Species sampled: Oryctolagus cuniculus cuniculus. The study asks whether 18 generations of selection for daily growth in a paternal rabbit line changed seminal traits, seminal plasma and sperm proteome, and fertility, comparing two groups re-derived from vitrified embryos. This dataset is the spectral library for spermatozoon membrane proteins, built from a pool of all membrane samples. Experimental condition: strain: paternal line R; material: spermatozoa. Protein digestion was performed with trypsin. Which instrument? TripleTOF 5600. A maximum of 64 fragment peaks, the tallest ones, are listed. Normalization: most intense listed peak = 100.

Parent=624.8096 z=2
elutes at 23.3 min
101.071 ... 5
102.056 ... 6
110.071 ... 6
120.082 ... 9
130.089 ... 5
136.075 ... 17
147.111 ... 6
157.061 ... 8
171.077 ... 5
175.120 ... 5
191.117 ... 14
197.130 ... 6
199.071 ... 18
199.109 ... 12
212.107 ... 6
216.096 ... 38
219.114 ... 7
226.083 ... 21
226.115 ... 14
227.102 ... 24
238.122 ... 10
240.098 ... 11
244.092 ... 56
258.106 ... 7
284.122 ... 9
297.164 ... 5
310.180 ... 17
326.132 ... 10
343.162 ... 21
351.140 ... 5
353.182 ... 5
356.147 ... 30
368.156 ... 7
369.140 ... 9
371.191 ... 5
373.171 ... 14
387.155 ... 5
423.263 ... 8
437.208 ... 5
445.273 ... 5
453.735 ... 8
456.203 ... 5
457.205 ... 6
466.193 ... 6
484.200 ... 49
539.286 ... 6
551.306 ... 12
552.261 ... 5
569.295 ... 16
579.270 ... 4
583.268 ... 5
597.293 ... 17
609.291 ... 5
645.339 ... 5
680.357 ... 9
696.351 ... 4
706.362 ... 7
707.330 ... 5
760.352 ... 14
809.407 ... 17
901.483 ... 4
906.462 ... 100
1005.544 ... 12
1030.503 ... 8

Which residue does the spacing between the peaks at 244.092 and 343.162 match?
The interval measures 99.070 and matches valine (V), residue mass 99.068.

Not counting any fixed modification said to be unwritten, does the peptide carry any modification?
No, there is none to report.

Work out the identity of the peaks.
{"immonium Q": 101.07, "immonium E": 102.06, "immonium Y": 136.08, "y1": 147.11, "int VP": 197.13, "int PE-CO": 199.11, "a2": 216.10, "b2-H2O": 226.08, "int PE": 227.10, "b2": 244.09, "y2": 310.18, "b3-NH3": 326.13, "b3": 343.16, "int EQL-H2O": 353.18, "int PEE": 356.15, "int EEQ-H2O": 369.14, "int EQL": 371.19, "int EEQ": 387.16, "y3": 423.26, "y7++": 453.74, "int PEEQL": 597.29, "y5": 680.36, "int PEEQLY": 760.35, "y6": 809.41, "y7": 906.46, "y8": 1005.54}

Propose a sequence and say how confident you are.
NEVPEEQLYK - 0.99